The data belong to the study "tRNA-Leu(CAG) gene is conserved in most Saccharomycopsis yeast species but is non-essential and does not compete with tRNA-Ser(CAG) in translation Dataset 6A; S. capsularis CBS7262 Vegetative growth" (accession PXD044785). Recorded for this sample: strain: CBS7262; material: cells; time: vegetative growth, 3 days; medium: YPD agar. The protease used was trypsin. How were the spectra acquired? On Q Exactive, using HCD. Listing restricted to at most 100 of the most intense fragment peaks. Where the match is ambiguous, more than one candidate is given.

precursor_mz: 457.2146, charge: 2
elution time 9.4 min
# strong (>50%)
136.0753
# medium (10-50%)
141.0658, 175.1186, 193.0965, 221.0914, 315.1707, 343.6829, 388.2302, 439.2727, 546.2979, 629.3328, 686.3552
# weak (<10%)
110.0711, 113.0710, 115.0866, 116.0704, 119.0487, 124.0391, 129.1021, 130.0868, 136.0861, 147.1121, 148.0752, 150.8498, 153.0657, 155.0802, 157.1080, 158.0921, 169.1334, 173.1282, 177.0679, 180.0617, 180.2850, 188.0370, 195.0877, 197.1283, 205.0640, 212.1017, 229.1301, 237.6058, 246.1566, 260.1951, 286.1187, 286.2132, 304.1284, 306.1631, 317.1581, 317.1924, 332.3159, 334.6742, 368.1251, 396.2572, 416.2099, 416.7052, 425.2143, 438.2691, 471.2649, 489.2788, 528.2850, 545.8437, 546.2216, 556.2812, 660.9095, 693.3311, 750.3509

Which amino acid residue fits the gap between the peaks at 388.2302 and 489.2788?
The spacing of 101.0486 matches threonine (T), whose residue mass is 101.0477.

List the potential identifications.
- YGM[Oxidation]GTAAAR, 0.99

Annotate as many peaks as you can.
136.0753,Imm-Y
546.2979,y6
686.3552,y8-CH4SO
175.1186,y1
388.2302,y4
221.0914,b2
629.3328,y7-CH4SO
193.0965,a2
489.2788,y5
750.3509,y8
317.1924,y3
158.0921,y1-NH3
528.2850,y6-H2O
304.1284,b3-CH4SO
425.2143,p-CH4SO(2+)
205.0640,int(GM[Oxidation])
471.2649,y5-H2O
229.1301,y2-NH3
246.1566,y2
693.3311,y7
368.1251,b3
157.1080,y1-H2O
177.0679,int(GM[Oxidation]-CO)